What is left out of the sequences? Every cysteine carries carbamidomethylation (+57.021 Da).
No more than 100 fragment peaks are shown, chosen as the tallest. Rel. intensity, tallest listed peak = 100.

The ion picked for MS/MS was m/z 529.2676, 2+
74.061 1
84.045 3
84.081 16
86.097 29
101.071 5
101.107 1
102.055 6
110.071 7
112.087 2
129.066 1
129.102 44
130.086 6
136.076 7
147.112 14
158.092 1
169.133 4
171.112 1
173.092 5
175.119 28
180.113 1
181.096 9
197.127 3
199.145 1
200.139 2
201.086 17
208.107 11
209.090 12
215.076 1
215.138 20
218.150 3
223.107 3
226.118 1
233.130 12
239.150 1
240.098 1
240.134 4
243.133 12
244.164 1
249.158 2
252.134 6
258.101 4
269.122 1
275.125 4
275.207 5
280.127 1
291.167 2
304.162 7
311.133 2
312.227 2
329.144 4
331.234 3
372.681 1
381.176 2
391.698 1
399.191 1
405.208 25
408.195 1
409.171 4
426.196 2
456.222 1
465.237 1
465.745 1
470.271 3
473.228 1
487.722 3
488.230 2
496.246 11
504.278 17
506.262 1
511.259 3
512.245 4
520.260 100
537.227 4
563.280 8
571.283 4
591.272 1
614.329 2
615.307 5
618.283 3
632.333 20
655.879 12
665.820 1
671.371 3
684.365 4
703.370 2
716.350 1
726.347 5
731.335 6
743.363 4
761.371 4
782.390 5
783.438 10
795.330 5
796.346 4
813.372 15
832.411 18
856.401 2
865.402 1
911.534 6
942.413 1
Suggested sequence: QPAEQVTER
P(correct): 0.99
Molecular formula: C43H72N14O17; Calculated mass: 1056.5200 Da; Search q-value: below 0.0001; From protein: Ran-GTPase activating protein 1 C-terminal domain-containing protein (100122043, A0A7M7HD47); Location: 476-484; Observed mass: 1056.521 Da; Order not fixed by the main ion series: none
Fragment annotation:
520.260 → p-18^2+
175.119 → y1
405.208 → y3
632.333 → y5
832.411 → y7
201.086 → internal AE
504.278 → y4
209.090 → b2-17
208.107 → b2-18
304.162 → y2
102.055 → E immonium
101.071 → a1
173.092 → internal AE-28
615.307 → y5-17
761.371 → y6
329.144 → internal AEQ
537.227 → b5-17
743.363 → y6-18
409.171 → b4-17
84.045 → E-18 immonium
426.196 → b4
614.329 → y5-18
112.087 → R-17 immonium
311.133 → internal AEQ-18
158.092 → y1-17
465.237 → y8^2+
226.118 → b2
74.061 → T immonium
280.127 → b3-17
865.402 → b8-18
372.681 → y6-17^2+
Another precursor seems to contribute: LESYGSQSGK (2+, m/z 528.25): y1 147.112, b2 243.133, y3 291.167, y6 563.280, y8 813.372, y9 942.413

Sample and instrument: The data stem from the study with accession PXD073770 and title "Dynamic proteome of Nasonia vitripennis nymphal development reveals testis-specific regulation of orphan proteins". Source organism: Nasonia vitripennis. The digestion used trypsin. The data come from Q Exactive HF.